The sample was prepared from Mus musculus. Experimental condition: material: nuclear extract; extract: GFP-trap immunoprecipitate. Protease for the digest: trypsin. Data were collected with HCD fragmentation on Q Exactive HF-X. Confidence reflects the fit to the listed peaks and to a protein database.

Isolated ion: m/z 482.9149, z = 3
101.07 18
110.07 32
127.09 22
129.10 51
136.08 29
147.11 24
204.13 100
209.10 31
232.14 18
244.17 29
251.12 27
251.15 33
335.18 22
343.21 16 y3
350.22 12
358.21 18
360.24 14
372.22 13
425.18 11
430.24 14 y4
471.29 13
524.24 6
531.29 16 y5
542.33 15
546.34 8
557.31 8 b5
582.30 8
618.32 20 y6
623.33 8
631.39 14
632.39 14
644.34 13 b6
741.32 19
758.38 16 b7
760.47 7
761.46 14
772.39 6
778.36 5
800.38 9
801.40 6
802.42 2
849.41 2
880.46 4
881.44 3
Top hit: RELTGSNASTSPAR [0.90]
Modifications: none; Calculated mass: 1445.7223 Da; Bonds covered: 7 of 13; Neutral mass: 1445.723 Da; Residues the ladder does not order: R1-G5, P12-R14